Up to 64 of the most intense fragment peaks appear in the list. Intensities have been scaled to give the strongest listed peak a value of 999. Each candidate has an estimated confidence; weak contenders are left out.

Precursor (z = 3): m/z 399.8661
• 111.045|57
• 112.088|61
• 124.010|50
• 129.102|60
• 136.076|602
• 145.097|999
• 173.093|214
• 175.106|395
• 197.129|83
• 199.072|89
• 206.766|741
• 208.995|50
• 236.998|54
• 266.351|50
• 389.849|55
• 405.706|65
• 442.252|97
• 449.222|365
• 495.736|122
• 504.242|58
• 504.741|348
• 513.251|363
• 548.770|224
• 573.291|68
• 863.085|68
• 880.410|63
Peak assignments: {"405.706": "y6++", "449.222": "y7++ +S", "513.251": "y8++ +Q", "548.770": "y9++ +A", "173.093": "b2 +TA", "442.252": "y3-NH3", "573.291": "y4-NH3", "880.410": "y7-NH3", "504.242": "y8-H2O++", "504.741": "y8-NH3++", "145.097": "a2", "112.088": "imm(R-NH3)", "136.076": "imm(Y)"}
Leading candidate: TAQSGYMQRR
Match confidence: fairly confident
Modified residues: none; Calculated mass: 1196.5720 Da; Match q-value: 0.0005; Neutral mass: 1196.576 Da

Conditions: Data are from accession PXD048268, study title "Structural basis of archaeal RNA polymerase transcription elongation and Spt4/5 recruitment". The sample was sourced from Pyrococcus furiosus. The sample: material: His-tag affinity eluate from cell lysate; genotype: His-tagged rpoD (RNA polymerase subunit D); treatment: pulldown bait: His-tagged RNA polymerase; time: 12 hours growth; medium: half-strength SME with yeast extract, peptone, pyruvate; setting: 95 °C, anaerobic. The protease used was trypsin. For these measurements the instrument was Q Exactive HF.